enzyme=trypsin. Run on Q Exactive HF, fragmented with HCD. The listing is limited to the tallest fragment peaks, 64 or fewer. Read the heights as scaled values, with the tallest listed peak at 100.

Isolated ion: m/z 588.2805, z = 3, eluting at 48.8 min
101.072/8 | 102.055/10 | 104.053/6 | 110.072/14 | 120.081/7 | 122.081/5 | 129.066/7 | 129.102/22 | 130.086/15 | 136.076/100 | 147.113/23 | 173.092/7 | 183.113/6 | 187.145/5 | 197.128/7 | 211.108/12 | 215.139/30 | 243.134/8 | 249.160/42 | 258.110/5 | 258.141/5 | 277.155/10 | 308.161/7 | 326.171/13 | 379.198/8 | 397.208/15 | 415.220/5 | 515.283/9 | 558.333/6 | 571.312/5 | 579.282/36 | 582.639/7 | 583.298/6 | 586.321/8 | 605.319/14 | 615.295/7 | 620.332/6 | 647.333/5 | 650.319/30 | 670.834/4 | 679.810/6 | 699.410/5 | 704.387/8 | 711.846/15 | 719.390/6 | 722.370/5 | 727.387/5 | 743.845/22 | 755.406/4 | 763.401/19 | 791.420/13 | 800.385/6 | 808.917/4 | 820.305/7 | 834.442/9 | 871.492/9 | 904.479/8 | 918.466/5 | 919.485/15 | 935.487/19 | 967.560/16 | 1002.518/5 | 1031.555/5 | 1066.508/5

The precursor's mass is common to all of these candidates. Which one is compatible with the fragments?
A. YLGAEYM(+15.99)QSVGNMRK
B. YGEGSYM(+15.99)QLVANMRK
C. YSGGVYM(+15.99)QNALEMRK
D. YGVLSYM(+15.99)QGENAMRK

A (YLGAEYM(+15.99)QSVGNMRK).

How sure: high, 99%
Labelled peaks: 136.076 imm Y | 249.160 a2 | 147.113 y1 | 743.845 y13^2 | 129.102 y1-18 | 130.086 y1-17 | 711.846 y13-64^2 | 919.485 y8 | 605.319 y5 | 791.420 y7 | 102.055 imm E | 277.155 b2 | 101.072 imm Q | 704.387 y6 | 615.295 y10^2 | 104.053 imm M | 679.810 y11^2 | 800.385 y14^2 | 258.110 internal GAE | 1066.508 y9 | 1002.518 y9-64